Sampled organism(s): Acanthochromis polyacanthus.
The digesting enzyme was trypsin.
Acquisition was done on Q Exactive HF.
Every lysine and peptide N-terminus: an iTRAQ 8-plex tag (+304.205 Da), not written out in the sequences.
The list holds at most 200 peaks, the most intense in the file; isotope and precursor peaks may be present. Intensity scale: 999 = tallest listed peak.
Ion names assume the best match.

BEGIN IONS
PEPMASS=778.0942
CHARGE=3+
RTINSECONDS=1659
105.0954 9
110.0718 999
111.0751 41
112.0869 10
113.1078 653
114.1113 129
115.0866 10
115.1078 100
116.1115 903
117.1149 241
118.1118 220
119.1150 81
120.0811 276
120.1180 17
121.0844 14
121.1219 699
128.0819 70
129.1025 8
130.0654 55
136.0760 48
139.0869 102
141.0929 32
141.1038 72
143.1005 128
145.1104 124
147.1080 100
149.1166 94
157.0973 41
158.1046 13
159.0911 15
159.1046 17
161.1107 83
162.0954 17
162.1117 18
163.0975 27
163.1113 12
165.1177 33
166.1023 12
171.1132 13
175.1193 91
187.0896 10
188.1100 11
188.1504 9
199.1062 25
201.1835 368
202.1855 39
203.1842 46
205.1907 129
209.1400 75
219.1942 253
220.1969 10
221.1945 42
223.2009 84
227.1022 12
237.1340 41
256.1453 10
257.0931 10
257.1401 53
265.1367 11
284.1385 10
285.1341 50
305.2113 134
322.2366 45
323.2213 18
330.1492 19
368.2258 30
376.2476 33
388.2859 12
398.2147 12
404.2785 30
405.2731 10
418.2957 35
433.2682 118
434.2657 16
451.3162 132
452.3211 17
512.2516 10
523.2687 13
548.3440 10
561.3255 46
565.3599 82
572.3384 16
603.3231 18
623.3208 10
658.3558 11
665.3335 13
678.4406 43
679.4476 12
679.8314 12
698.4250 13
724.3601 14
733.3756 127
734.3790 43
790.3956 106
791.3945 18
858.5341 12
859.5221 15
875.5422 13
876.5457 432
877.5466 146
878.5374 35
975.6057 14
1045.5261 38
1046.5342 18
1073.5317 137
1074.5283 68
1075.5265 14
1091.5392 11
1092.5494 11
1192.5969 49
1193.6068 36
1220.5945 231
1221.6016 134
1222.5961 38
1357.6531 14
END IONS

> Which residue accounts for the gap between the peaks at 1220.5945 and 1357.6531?
The gap amounts to 137.0586; the matching residue is histidine (H) at residue mass 137.0589.

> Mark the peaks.
451.3162: y1
565.3599: y2
678.4406: y3
876.5457: y5
975.6057: y6
433.2682: b1
561.3255: b2
733.3756: b4
790.3956: b5
1073.5317: b7
1220.5945: b8
1357.6531: b9
858.5341: y5-H2O
859.5221: y5-NH3
405.2731: a1
1045.5261: a7
1192.5969: a8
171.1132: internal-PT-CO
199.1062: internal-PT
209.1400: internal-HV-CO
237.1340: internal-HV
256.1453: internal-PW-CO
257.1401: internal-FH-CO
284.1385: internal-PW
285.1341: internal-FH
110.0718: H immonium
159.0911: W immonium
305.2113: cleaved tag
113.1078: reporter
114.1113: reporter
115.1078: reporter
116.1115: reporter
117.1149: reporter
118.1118: reporter
119.1150: reporter
120.1180: reporter
121.1219: reporter
111.0751: H immonium 13C
452.3211: y1 13C
679.4476: y3 13C
734.3790: b4 13C
791.3945: b5 13C
877.5466: y5 13C
1046.5342: a7 13C
1074.5283: b7 13C
1075.5265: b7 13C2
1193.6068: a8 13C
1221.6016: b8 13C
1222.5961: b8 13C2

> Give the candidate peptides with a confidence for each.
1. QQGDGPWFHVPTLNK, probability 99%

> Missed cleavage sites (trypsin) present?
Count: 0.

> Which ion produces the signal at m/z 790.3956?
The signal at m/z 790.3956 corresponds to b5, namely the first 5 residues (QQGDG), charge 1+.